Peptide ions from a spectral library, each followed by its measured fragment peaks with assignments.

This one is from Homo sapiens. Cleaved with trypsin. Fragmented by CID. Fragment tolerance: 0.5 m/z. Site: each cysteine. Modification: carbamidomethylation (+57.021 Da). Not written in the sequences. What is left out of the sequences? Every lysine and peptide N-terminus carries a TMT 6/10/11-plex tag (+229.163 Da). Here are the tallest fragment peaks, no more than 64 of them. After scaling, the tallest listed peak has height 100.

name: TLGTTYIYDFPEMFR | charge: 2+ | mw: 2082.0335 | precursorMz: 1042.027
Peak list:
376.19|6
444.25|6 (b2+)
453.18|6 (y3+)
501.32|5 (b3+)
602.21|14 (b4+)
679.20|8 (y5+)
689.16|6
703.35|8 (b5+)
767.76|5
809.31|6 (y6-NH3+)
814.27|7
826.29|96 (y6+)
827.30|82
828.34|12
848.41|6 (b6-H2O+)
866.24|15 (b6+)
867.36|8 (b6+ 13C)
941.30|7 (y7+)
942.30|6
943.32|5
979.47|18 (b7+)
980.52|12 (b7+ 13C)
999.62|18
1002.38|5
1007.09|10
1009.27|5
1010.10|6
1011.01|5
1014.81|13
1016.25|5
1019.23|6
1020.83|23
1024.55|15
1025.45|12
1030.31|8
1031.22|5
1033.60|17
1077.61|9
1081.53|11
1082.73|6
1085.16|15
1104.30|7 (y8+)
1105.14|5 (y8+ 13C)
1105.75|6
1142.46|8 (b8+)
1143.62|5 (b8+ 13C)
1217.31|6
1218.58|8
1240.58|9 (b9-NH3+)
1257.61|43 (b9+)
1258.81|100
1286.64|5
1351.14|7
1358.71|5
1380.61|6 (y10+)
1381.52|10
1405.72|10
1482.67|9
1508.72|5
1640.71|14
1641.79|5
1753.85|10
1927.95|7
1929.84|7
$$$$
Est. probability: 99%